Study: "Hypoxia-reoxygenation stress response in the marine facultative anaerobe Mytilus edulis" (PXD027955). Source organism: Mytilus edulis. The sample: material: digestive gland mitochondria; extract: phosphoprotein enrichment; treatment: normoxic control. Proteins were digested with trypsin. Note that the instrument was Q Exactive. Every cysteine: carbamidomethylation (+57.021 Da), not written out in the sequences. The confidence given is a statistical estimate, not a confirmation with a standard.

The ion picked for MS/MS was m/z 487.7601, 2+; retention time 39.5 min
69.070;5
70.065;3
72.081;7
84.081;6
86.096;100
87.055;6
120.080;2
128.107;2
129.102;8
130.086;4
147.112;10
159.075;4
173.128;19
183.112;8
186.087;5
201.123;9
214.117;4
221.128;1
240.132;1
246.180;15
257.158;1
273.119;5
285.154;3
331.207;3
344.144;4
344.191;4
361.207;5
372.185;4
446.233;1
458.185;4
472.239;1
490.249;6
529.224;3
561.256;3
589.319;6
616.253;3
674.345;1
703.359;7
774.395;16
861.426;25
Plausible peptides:
#1 ISANVEDVK, probability 99%
Modifications: none; Error: -2.4 ppm; Explained intensity: 89%; Source protein: STX1A (MEDL_1266, A0A8S3PPB4); Position in protein: 49-57; Protein's organism: Mytilus edulis; Order not fixed by the main ion series: none
Fragment matches: 147.11 [y1], 246.18 [y2], 361.21 [y3], 490.25 [y4], 589.32 [y5], 703.36 [y6], 774.40 [y7], 861.43 [y8], 201.12 [b2], 129.10 [y1-H2O], 130.09 [y1-NH3], 472.24 [y4-H2O], 183.11 [b2-H2O], 173.13 [a2], 159.08 [internal-SA], 186.09 [internal-AN], 214.12 [internal-NV], 273.12 [internal-SAN], 285.15 [internal-ANV], 344.14 [internal-VED], 372.19 [internal-SANV], 458.19 [internal-NVED], 72.08 [imm. V], 84.08 [imm. K-NH3], 86.10 [imm. L/I], 87.06 [imm. N]